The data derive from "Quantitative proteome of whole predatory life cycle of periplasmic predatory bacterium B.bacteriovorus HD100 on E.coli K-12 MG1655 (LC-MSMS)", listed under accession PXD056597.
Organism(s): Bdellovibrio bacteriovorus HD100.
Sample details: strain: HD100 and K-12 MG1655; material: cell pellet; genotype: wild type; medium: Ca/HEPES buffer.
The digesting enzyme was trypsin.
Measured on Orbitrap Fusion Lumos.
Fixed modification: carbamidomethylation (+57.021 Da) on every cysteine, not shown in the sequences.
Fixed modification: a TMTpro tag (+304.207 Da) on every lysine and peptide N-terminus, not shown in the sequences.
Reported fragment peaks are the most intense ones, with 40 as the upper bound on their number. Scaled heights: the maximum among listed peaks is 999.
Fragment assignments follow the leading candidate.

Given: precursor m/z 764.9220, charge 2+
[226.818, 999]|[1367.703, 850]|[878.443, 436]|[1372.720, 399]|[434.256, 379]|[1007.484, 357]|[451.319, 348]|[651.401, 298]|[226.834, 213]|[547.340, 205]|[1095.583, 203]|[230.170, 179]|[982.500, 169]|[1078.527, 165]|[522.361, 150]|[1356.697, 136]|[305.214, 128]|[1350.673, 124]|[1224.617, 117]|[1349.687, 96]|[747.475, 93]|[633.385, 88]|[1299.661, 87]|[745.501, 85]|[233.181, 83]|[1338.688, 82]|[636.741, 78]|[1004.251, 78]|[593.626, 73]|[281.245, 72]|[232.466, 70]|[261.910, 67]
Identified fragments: cleaved tag at 305.214; b1 at 434.256; y1 at 451.319; y2 at 522.361; b2 at 547.340; y3-H2O at 633.385; y3 at 651.401; b5 at 878.443; y6 at 982.500; b6 at 1007.484; b7 at 1078.527; y7 at 1095.583
Interpretation: ELTDDEAK
How sure: confident, 99%
Mods: only the fixed ones
Elemental formula: C53[13C]14H111N11[15N]4O24
Theoretical neutral mass: 1527.8277 Da
Matched intensity: 42%
Backbone bonds with an ion: 5 of 7
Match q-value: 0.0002
Protein match: ABC-type transport system, permease component (Bd0342, Q6MQW1)
Neutral mass: 1527.829 Da
Residues whose order the peaks leave open: T3-D5